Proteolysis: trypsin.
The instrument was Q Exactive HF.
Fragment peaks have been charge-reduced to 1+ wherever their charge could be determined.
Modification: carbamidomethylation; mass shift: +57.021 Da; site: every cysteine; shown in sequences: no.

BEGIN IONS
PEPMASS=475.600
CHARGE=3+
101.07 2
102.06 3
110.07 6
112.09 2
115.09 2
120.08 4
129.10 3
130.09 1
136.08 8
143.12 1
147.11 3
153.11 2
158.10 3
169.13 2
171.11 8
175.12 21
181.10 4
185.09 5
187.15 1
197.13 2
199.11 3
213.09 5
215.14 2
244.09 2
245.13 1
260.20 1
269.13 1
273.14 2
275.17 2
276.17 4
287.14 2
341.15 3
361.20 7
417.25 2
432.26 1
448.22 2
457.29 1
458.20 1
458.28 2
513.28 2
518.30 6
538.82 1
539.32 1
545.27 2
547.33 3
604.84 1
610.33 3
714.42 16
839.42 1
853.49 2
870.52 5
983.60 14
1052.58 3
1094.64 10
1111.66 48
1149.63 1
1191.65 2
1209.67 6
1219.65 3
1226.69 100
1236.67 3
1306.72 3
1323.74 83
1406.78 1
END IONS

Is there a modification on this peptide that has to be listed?
None.

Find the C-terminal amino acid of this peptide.
R, arginine.

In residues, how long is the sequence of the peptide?
Residue count: 12.

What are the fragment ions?
175.12 is y1, 417.25 is y3, 518.30 is y4, 714.42 is y6, 870.52 is y7, 983.60 is y8, 1111.66 is y9, 1226.69 is y10, 1323.74 is y11, 199.11 is b2, 158.10 is y1-NH3, 287.14 is y2-NH3, 853.49 is y7-NH3, 1094.64 is y9-NH3, 547.33 is y9-H2O 2+, 1209.67 is y10-NH3, 604.84 is y10-H2O 2+, 1306.72 is y11-NH3, 181.10 is b2-H2O, 171.11 is a2, 169.13 is int(PV-CO), 185.09 is int(PD-CO), 187.15 is int(TL-CO), 197.13 is int(PV), 213.09 is int(PD), 215.14 is int(TL), 244.09 is int(DQ), 341.15 is int(PDQ), 513.28 is int(DQLR), 610.33 is int(PDQLR)

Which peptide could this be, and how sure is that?
TPDQLRPVTLER
Reliability: high
Runners-up: none close

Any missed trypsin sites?
It has none.

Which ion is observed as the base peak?
The peak at m/z 1226.69 comes from y10, that is, the last 10 residues (DQLRPVTLER), charge 1+.

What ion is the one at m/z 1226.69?
That peak, m/z 1226.69, is y10: the last 10 residues (DQLRPVTLER), charge 1+.